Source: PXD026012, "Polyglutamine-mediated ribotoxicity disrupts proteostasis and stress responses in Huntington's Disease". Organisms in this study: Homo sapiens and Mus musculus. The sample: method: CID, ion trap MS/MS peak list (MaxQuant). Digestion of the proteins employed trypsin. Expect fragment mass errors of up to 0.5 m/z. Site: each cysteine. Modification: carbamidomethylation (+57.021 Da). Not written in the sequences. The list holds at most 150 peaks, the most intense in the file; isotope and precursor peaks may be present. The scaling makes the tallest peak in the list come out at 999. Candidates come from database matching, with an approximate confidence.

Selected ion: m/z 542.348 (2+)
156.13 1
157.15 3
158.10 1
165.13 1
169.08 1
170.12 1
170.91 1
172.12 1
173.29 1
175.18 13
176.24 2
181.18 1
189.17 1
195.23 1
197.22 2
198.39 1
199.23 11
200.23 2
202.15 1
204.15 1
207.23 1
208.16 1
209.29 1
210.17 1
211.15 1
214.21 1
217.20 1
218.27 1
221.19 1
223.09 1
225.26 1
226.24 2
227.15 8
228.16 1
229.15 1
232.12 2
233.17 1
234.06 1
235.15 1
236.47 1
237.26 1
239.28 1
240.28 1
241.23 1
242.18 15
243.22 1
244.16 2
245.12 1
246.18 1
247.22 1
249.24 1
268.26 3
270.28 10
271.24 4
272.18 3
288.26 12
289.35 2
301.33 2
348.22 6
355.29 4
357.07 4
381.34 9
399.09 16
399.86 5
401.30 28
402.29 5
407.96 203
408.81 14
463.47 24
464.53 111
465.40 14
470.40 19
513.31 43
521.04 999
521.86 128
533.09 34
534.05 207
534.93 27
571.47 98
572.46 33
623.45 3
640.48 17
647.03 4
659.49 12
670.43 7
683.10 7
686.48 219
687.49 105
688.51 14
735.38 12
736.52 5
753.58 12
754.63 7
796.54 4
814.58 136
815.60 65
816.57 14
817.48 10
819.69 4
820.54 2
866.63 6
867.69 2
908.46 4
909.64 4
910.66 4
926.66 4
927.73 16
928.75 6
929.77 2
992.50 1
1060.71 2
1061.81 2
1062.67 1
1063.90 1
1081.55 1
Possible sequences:
1) [+43.0058]-LIKDGLIIR (very likely)
Modifications: carbamylation on the N-terminus | Molecular formula: C49H90N14O13 | Calculated mass: 1082.6812 Da | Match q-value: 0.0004 | Source protein: Large ribosomal subunit protein eL19 (RPL19, P84098) | Residues: 44-52 | Organism: Homo sapiens
What each peak is:
401.30  y3
402.29  y3 iso1
407.96  y7^2
464.53  y8^2
513.31  b4
571.47  y5
572.46  y5 iso1
686.48  y6
687.49  y6 iso1
814.58  y7
815.60  y7 iso1